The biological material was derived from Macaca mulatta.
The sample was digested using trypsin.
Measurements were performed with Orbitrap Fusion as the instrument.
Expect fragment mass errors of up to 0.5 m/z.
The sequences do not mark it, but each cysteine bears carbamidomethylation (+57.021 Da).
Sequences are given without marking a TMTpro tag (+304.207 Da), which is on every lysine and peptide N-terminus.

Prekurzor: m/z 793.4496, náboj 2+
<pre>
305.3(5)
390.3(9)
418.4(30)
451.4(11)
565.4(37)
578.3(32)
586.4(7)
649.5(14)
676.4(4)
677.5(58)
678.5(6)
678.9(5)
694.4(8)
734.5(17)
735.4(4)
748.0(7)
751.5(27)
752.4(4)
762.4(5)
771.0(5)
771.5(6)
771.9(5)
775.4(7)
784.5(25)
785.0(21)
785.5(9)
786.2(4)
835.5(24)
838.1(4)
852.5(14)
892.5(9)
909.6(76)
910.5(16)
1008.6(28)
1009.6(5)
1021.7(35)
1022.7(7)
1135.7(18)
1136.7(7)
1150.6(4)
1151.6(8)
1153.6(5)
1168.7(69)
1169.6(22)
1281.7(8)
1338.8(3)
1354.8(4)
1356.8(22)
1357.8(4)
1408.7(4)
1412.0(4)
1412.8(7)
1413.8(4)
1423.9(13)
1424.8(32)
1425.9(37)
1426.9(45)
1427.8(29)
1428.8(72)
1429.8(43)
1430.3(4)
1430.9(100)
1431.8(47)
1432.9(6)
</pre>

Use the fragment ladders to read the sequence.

The precursor appears at m/z 793.4496 with charge 2+; its neutral mass is 1584.885 Da.

Beginning at water plus a proton (19.018), read the y ions from the C-terminus:
y1 451.4: +432.4 = K(+304.21)
y2 565.4: +114.0 = N
y3 694.4: +129.0 = E
y4 751.5: +57.1 = G
y5 852.5: +101.0 = T
y6 909.6: +57.1 = G
y7 1008.6: +99.0 = V
y8 1168.7: +160.1 = C(+57.02)
The whole peptide (MH+) lies 417.2 above the last y ion, matching L/I with the terminal +304.21

From the N-terminus, the b series, with one proton (1.007) as its origin:
b1 418.4: +417.4 = L/I with the terminal +304.21
b2 578.3: +159.9 = C(+57.02)
b3 677.5: +99.2 = V
b4 734.5: +57.0 = G
b5 835.5: +101.0 = T
b6 892.5: +57.0 = G
b7 1021.7: +129.2 = E
b8 1135.7: +114.0 = N
Remaining mass between the last b ion and MH+ - H2O: 432.2 = K(+304.21)

The spectrum is assigned to LCVGTGENK, calculated mass 1584.879 Da. Telling L from I takes more than these masses.

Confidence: 0.99
Ion assignments: a1 at 390.3; b1 at 418.4; y1 at 451.4; y2 at 565.4; b2 at 578.3; a3 at 649.5; y3-H2O at 676.4; b3 at 677.5; b3 M+1 at 678.5; y3 at 694.4; b4 at 734.5; b4 M+1 at 735.4; y4 at 751.5; y4 M+1 at 752.4; prec-H2O++ at 784.5; b5 at 835.5; y5 at 852.5; b6 at 892.5; y6 at 909.6; y6 M+1 at 910.5; y7 at 1008.6; y7 M+1 at 1009.6; b7 at 1021.7; b7 M+1 at 1022.7; b8 at 1135.7; b8 M+1 at 1136.7; y8-H2O at 1150.6; y8-NH3 at 1151.6; y8 at 1168.7; y8 M+1 at 1169.6